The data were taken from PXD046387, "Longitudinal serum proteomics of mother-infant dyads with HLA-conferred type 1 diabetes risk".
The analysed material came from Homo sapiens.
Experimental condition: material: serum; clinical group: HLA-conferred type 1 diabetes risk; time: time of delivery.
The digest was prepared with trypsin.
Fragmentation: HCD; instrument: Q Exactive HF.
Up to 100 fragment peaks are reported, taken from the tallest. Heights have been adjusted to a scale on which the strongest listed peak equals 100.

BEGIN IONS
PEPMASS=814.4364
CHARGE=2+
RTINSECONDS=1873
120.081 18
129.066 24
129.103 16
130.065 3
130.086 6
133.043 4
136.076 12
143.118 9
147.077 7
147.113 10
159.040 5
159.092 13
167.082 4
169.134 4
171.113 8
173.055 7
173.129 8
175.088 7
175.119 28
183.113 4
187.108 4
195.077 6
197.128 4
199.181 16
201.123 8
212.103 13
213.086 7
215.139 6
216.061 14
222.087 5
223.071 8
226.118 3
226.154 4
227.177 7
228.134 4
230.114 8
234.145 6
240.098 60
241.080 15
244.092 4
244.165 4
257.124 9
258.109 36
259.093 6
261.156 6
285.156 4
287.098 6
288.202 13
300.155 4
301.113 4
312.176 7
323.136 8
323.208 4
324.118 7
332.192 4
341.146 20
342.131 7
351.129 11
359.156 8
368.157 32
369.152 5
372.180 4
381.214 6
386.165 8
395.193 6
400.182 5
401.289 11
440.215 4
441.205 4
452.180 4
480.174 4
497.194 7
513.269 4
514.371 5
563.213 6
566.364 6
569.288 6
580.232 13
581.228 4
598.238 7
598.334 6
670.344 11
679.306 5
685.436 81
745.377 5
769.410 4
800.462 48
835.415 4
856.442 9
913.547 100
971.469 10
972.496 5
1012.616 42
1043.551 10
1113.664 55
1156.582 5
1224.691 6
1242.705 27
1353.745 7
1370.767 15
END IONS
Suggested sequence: EQQETVLDGNLIIR [secure]
Chemical formula: C69H118N20O25; Error: +0.3 ppm; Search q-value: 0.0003; Protein: Inter-alpha-trypsin inhibitor heavy chain H4 (ITIH4, Q14624); Species: Homo sapiens; Neutral mass: 1626.858 Da; Order not fixed by the main ion series: E1-Q2, G9-N10
Assigned peaks: 173.055 [internal DG], 173.129 [internal TV-CO], 175.119 [y1], 183.113 [internal TV-H2O], 199.181 [internal LI-CO], 201.123 [internal TV], 227.177 [internal LI], 228.134 [internal NL], 230.114 [a2], 240.098 [b2-H2O], 241.080 [b2-NH3], 257.124 [internal QQ], 258.109 [b2], 285.156 [internal GNL], 287.098 [internal DGN], 288.202 [y2], 341.146 [internal QET-H2O], 359.156 [internal QET], 368.157 [b3-H2O], 386.165 [b3], 400.182 [internal LDGN], 401.289 [y3], 497.194 [b4-H2O], 514.371 [y4], 685.436 [y6], 800.462 [y7], 913.547 [y8], 1012.616 [y9], 1113.664 [y10], 1224.691 [y11-H2O], 1242.705 [y11], 1353.745 [y12-NH3], 1370.767 [y12]